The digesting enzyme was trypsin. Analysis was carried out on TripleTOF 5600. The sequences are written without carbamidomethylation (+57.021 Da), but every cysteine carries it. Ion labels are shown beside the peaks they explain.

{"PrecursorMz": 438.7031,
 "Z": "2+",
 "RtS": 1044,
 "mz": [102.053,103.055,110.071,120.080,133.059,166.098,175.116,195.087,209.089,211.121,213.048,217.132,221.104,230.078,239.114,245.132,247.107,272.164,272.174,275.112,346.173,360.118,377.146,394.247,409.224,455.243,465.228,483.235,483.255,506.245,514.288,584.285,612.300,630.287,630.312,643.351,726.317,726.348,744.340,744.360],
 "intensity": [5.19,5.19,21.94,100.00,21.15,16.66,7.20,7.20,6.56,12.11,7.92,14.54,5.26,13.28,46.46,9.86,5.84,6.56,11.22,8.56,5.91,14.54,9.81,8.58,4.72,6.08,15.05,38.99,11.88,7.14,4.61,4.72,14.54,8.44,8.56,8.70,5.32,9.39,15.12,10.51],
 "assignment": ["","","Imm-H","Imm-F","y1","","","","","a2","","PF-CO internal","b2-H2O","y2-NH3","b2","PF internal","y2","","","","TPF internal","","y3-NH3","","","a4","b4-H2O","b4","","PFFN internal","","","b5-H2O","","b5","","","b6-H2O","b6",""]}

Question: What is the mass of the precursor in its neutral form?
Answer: The m/z less the proton mass (1.00728), all multiplied by 2, is 875.392 Da.

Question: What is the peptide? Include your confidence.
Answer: HTPFFNN, 0.98

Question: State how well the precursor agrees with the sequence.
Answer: The expected m/z is 438.7036, making the error -1.1 ppm.

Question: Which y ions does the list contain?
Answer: y1 and y2.

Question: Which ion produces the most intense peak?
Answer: The ion Imm-F gives the peak at m/z 120.080; it corresponds to the immonium ion of phenylalanine.

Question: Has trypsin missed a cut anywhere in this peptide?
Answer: No site was missed.